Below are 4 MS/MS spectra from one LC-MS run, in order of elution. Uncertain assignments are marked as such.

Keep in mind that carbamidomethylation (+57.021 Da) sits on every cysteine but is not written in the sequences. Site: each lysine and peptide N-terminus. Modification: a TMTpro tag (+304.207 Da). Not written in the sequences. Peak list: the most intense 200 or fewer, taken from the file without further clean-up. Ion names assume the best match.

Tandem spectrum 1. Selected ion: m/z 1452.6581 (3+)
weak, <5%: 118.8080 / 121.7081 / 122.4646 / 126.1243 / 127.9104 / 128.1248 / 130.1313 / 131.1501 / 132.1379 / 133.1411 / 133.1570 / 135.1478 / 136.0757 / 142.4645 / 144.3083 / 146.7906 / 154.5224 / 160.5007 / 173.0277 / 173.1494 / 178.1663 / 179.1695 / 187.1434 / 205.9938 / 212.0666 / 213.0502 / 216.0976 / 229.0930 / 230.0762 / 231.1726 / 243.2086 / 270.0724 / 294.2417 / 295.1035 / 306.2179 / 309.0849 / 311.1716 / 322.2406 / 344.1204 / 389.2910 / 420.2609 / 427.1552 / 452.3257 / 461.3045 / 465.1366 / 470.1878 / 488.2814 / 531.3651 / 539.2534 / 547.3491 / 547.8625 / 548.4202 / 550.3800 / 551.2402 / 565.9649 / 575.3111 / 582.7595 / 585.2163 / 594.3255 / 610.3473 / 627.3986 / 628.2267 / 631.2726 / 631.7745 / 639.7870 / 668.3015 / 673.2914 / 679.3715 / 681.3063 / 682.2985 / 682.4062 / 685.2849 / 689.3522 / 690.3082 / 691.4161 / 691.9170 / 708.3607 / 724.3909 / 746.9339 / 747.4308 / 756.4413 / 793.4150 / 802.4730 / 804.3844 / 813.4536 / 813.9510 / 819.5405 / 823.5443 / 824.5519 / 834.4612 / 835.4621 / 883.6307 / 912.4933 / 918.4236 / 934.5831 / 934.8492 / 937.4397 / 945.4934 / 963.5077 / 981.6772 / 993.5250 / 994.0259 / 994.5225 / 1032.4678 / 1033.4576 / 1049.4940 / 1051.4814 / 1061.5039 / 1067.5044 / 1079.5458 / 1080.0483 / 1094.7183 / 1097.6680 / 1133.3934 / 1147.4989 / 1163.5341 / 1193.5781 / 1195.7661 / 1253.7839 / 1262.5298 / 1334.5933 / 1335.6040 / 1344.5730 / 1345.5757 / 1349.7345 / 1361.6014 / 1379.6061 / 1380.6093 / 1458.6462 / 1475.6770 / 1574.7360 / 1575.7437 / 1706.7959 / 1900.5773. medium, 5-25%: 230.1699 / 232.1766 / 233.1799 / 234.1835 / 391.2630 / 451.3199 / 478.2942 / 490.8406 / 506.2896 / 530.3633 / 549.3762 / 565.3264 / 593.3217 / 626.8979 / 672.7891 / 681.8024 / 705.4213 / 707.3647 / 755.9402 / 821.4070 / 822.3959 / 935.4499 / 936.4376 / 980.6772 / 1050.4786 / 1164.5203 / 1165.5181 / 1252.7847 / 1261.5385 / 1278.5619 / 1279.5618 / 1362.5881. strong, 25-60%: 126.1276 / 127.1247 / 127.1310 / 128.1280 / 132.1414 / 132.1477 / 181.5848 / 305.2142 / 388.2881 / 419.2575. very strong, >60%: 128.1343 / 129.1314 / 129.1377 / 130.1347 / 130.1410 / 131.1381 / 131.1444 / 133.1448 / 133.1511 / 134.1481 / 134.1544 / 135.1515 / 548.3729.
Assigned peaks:
y1: 451.32
y2: 548.37
y3: 980.68
y3^2+: 490.84
y4: 1094.72
y4^2+: 547.86
y5: 1195.77
y6: 1252.78
y6^2+: 626.90
y7^2+: 691.42
y8^2+: 755.94
y9^2+: 813.45
b1: 419.26
b2: 506.29
b3: 593.32
b4: 707.36
b5: 821.41
b6: 935.45
b7: 1049.49
b8: 1163.53
y2-H2O: 530.36
y8-H2O^2+: 746.93
y12-H3PO4^2+: 993.53
y14-H3PO4^2+: 1079.55
b2-H2O: 488.28
b3-H2O: 575.31
b4-H2O: 689.35
b5-NH3: 804.38
b6-NH3: 918.42
b7-NH3: 1032.47
b10-NH3: 1361.60
a1: 391.26
a2: 478.29
a3: 565.33
a4: 679.37
a5: 793.42
internal NT: 216.10
internal NN: 229.09
internal ND: 230.08
internal NK: 547.35
internal GTNK: 705.42
imm. Y: 136.08
whole tag: 305.21
tag reporter: 126.12
tag reporter: 126.13
tag reporter: 127.12
tag reporter: 127.13
tag reporter: 128.12
tag reporter: 128.13
tag reporter: 128.13
tag reporter: 129.13
tag reporter: 129.14
tag reporter: 130.13
tag reporter: 130.13
tag reporter: 130.14
tag reporter: 131.14
tag reporter: 131.14
tag reporter: 131.15
tag reporter: 132.14
tag reporter: 132.14
tag reporter: 132.15
tag reporter: 133.14
tag reporter: 133.14
tag reporter: 133.15
tag reporter: 133.16
tag reporter: 134.15
tag reporter: 134.15
tag reporter: 135.15
tag reporter: 135.15
whole tag isotope: 306.22
b1 isotope: 420.26
y1 isotope: 452.33
y2-H2O isotope: 531.37
y2 isotope: 549.38
y2 2nd isotope: 550.38
b3 isotope: 594.33
y6^2+ isotope: 627.40
y7^2+ isotope: 691.92
y8-H2O^2+ isotope: 747.43
y8^2+ isotope: 756.44
y9^2+ isotope: 813.95
y3 isotope: 981.68
y12-H3PO4^2+ isotope: 994.03
y12-H3PO4^2+ 2nd isotope: 994.52
y14-H3PO4^2+ isotope: 1080.05
y6 isotope: 1253.78
Sequences that fit:
1. NSSNNNNNNTIVDIS[+79.9663]DGDYT[+79.9663]NDEEGTNKPK	80%
2. NSSNNNNNNT[+79.9663]IVDISDGDYT[+79.9663]NDEEGTNKPK	15%
Same sequence; the site is what is uncertain.
Source protein: Putative amino acid transporter AAT1 (AAT1, C6KTD0)

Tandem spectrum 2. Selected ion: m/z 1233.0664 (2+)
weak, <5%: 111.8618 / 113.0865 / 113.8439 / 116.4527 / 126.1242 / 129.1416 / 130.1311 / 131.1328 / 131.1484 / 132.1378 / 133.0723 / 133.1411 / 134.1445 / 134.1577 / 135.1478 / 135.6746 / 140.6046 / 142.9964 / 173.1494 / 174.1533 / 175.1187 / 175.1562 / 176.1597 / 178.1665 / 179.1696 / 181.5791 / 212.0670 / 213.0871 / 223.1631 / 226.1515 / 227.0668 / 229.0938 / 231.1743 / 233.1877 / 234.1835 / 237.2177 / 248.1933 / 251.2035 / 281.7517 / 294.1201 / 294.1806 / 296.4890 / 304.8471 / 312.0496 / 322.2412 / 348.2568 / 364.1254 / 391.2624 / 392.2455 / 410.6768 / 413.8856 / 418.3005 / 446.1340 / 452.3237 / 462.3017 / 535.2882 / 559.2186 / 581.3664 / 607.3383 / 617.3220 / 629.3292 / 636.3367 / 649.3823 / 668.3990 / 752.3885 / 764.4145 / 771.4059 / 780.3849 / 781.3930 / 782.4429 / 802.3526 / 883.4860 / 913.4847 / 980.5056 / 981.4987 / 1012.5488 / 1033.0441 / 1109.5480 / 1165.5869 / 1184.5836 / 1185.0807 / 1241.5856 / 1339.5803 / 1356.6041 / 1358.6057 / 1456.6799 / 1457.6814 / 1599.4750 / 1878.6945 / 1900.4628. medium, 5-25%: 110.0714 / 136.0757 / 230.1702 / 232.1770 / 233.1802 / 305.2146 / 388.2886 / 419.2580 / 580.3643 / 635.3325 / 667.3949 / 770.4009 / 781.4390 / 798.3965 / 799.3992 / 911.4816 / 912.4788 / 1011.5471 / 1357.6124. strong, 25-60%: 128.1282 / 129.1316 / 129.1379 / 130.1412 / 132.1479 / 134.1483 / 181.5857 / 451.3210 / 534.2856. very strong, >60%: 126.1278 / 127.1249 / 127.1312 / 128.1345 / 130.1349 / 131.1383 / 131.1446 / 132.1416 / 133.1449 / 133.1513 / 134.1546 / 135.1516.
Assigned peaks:
y1: 451.32
y2: 580.36
y3: 667.39
y4: 781.44
y5: 912.48
y6: 1011.55
b1: 419.26
b2: 534.29
b3: 635.33
b4: 798.40
b5: 911.48
y3-H2O: 649.38
y4-NH3: 764.41
y7-NH3: 1109.55
y10-H3PO4: 1456.68
b3-H2O: 617.32
b4-H2O: 780.38
b6-H3PO4: 980.51
b8-H3PO4: 1241.59
b9-H3PO4: 1356.60
a1: 391.26
a3: 607.34
a4: 770.40
a5: 883.49
imm. Y: 136.08
whole tag: 305.21
tag reporter: 126.12
tag reporter: 126.13
tag reporter: 127.12
tag reporter: 127.13
tag reporter: 128.13
tag reporter: 128.13
tag reporter: 129.13
tag reporter: 129.14
tag reporter: 129.14
tag reporter: 130.13
tag reporter: 130.13
tag reporter: 130.14
tag reporter: 131.13
tag reporter: 131.14
tag reporter: 131.14
tag reporter: 131.15
tag reporter: 132.14
tag reporter: 132.14
tag reporter: 132.15
tag reporter: 133.14
tag reporter: 133.14
tag reporter: 133.15
tag reporter: 134.14
tag reporter: 134.15
tag reporter: 134.15
tag reporter: 134.16
tag reporter: 135.15
tag reporter: 135.15
y1 isotope: 452.32
b2 isotope: 535.29
y2 isotope: 581.37
b3 isotope: 636.34
y3 isotope: 668.40
a4 isotope: 771.41
b4-H2O isotope: 781.39
y4 isotope: 782.44
b4 isotope: 799.40
y5 isotope: 913.48
y6 isotope: 1012.55
y10-H3PO4 isotope: 1457.68
Sequences that fit:
1. NDTYIS[+79.9663]CTDVMNSEK	85%
2. NDTYISCT[+79.9663]DVMNSEK	10%
Same sequence; the site is what is uncertain.
Mods: phosphorylation on S6
Molecular formula: C87[13C]14H164N21[15N]4O39PS2
Source protein: Uncharacterized protein (PF3D7_0606000, C6KSQ8)
Order not shown by the fragments: S6-D9

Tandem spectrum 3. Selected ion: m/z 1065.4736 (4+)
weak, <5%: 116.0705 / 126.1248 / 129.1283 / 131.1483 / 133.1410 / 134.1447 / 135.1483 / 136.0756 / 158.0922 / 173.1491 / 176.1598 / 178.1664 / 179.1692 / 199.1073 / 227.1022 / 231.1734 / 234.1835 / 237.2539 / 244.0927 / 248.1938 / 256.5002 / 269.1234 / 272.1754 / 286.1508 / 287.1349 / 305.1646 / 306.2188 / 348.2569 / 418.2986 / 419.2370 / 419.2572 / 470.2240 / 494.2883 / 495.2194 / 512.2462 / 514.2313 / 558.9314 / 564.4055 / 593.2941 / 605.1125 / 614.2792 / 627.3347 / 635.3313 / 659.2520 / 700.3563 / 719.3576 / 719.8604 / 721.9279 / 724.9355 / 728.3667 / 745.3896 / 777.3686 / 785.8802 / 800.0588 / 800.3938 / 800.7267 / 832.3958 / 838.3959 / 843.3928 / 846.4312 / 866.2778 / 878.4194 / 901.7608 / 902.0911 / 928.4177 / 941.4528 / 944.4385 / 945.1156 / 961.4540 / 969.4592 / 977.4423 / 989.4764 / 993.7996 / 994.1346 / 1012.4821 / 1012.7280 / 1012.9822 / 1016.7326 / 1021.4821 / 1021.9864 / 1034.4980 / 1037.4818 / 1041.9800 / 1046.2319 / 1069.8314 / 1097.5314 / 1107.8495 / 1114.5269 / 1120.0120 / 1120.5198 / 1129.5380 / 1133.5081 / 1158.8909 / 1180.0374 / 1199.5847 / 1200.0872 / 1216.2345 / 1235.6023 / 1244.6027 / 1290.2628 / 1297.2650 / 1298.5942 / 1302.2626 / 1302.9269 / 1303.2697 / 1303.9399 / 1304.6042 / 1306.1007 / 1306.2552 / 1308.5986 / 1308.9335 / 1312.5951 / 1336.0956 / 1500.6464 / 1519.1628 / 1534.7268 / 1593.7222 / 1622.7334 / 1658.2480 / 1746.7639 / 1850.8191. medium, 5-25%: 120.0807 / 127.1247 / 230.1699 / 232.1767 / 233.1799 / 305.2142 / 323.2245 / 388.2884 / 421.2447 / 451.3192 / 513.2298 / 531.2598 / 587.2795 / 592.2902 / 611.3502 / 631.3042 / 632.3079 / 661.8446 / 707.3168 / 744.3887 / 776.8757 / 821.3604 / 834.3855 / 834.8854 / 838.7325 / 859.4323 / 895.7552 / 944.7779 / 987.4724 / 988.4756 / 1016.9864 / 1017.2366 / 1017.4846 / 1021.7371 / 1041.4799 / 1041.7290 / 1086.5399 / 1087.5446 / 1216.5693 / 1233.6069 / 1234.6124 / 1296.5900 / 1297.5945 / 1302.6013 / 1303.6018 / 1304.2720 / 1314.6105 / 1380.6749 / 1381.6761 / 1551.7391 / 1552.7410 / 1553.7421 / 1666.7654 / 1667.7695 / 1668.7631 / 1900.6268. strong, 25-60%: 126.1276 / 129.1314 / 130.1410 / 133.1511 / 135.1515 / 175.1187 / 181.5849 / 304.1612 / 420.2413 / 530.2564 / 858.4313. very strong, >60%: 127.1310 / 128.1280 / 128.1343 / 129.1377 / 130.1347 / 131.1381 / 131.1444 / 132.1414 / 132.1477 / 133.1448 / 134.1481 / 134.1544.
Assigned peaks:
y1: 175.12
y2: 304.16
y4: 530.26
y5: 631.30
y6: 744.39
y7: 858.43
y8: 987.47
y9: 1086.54
y10: 1233.61
y11: 1380.67
y13: 1551.74
y14: 1666.77
b1: 419.26
y1-NH3: 158.09
y2-H2O: 286.15
y2-NH3: 287.13
y4-H2O: 512.25
y4-NH3: 513.23
y5-NH3: 614.28
y8-H2O: 969.46
y16-H3PO4: 1850.82
y19-H2O^2+: 1296.59
imm. F: 120.08
whole tag: 305.21
tag reporter: 126.12
tag reporter: 126.13
tag reporter: 127.12
tag reporter: 127.13
tag reporter: 128.13
tag reporter: 128.13
tag reporter: 129.13
tag reporter: 129.13
tag reporter: 129.14
tag reporter: 130.13
tag reporter: 130.14
tag reporter: 131.14
tag reporter: 131.14
tag reporter: 131.15
tag reporter: 132.14
tag reporter: 132.15
tag reporter: 133.14
tag reporter: 133.14
tag reporter: 133.15
tag reporter: 134.14
tag reporter: 134.15
tag reporter: 134.15
tag reporter: 135.15
tag reporter: 135.15
y2 isotope: 305.16
whole tag isotope: 306.22
y4-NH3 isotope: 514.23
y4 isotope: 531.26
y5 isotope: 632.31
y6 isotope: 745.39
y7 isotope: 859.43
y8 isotope: 988.48
y8 2nd isotope: 989.48
y9 isotope: 1087.54
y10 isotope: 1234.61
y11 isotope: 1381.68
y13 isotope: 1552.74
y13 2nd isotope: 1553.74
y14 isotope: 1667.77
y14 2nd isotope: 1668.76
Sequences that fit:
1. NGDDNKS[+79.9663]DDDNKS[+79.9663]DDGNFFVENITPEER	99%
Mods: phosphorylation on S7 and phosphorylation on S13
Molecular formula: C153[13C]21H269N41[15N]6O72P2
Source protein: Uncharacterized protein (PF3D7_0507800, Q8I425)
Order not shown by the fragments: G2-D14, G16-N17, P25-E26

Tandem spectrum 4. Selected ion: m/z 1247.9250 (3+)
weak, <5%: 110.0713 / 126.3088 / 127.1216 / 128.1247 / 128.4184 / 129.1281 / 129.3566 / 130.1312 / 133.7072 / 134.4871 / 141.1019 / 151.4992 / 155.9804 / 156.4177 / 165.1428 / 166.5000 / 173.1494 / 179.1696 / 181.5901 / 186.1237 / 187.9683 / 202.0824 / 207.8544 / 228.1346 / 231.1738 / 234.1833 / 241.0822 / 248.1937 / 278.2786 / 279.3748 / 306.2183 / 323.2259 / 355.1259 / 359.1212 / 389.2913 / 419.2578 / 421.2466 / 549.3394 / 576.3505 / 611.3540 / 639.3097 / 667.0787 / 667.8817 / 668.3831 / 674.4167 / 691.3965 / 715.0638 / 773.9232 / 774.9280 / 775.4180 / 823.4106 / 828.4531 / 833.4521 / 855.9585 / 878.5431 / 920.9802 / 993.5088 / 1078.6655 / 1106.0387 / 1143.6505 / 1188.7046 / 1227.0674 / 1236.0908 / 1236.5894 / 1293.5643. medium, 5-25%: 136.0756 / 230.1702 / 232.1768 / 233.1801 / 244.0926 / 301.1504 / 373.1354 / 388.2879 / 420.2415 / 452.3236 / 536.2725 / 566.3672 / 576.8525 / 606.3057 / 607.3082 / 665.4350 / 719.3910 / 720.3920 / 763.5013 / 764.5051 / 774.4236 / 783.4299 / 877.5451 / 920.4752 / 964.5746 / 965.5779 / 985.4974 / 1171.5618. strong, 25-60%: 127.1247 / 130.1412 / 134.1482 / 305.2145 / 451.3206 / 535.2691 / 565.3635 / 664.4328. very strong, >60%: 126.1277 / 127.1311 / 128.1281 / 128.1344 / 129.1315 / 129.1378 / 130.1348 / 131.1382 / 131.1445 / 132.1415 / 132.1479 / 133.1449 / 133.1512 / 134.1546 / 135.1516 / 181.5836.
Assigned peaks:
y1: 451.32
y2: 565.36
y3: 664.43
y4: 763.50
y5: 877.55
y6: 964.57
y9^2+: 668.38
b1: 420.24
b2: 535.27
b3: 606.31
b4: 719.39
b5^2+: 576.35
b7-H3PO4^2+: 667.88
b9-NH3^2+: 823.41
a4: 691.40
internal SN: 202.08
internal NE: 244.09
internal SNV: 301.15
internal EEN-H2O: 355.13
internal EEN: 373.14
imm. Y: 136.08
whole tag: 305.21
tag reporter: 126.13
tag reporter: 127.12
tag reporter: 127.12
tag reporter: 127.13
tag reporter: 128.12
tag reporter: 128.13
tag reporter: 128.13
tag reporter: 129.13
tag reporter: 129.13
tag reporter: 129.14
tag reporter: 130.13
tag reporter: 130.13
tag reporter: 130.14
tag reporter: 131.14
tag reporter: 131.14
tag reporter: 132.14
tag reporter: 132.15
tag reporter: 133.14
tag reporter: 133.15
tag reporter: 134.15
tag reporter: 134.15
tag reporter: 135.15
whole tag isotope: 306.22
b1 isotope: 421.25
y1 isotope: 452.32
b2 isotope: 536.27
y2 isotope: 566.37
b3 isotope: 607.31
y3 isotope: 665.44
b4 isotope: 720.39
y4 isotope: 764.51
y5 isotope: 878.54
y6 isotope: 965.58
Sequences that fit:
1. DDAIKS[+79.9663]NETY[+79.9663]EEENEEISNVVNK	40%
2. DDAIKS[+79.9663]NET[+79.9663]YEEENEEISNVVNK	30%
3. DDAIKS[+79.9663]NETYEEENEEIS[+79.9663]NVVNK	15%
4. DDAIKSNET[+79.9663]Y[+79.9663]EEENEEISNVVNK	10%
Same sequence; the site is what is uncertain.
Source protein: Uncharacterized protein (PF3D7_1031800, Q8IJ87)

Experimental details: The sample comes from Plasmodium falciparum 3D7. The study examines how stimulation loop phosphorylation (T695) and cGMP binding regulate the Plasmodium falciparum cGMP-dependent protein kinase PKG during egress. Schizonts from a PKG-GFP control line and rapamycin-treated T695A and T695E mutant lines were synchronised with compound 2, released for 15 minutes, and profiled by TMTpro 18-plex phosphoproteomics. All conditions are mixed in each run. Sample details: strain: 3D7; material: schizonts; treatment: compound 2 for 2 h then washout for 15 min; extract: phosphopeptides (SMOAC TiO2 and Fe-NTA), high pH reversed-phase fraction; tmt mix: PKG-GFP control, pkg T695A and pkg T695E lines (rapamycin treated), 3 biological x 2 technical replicates; fraction: 4. Digest: trypsin. Acquisition details: instrument Orbitrap Eclipse, fragmentation HCD.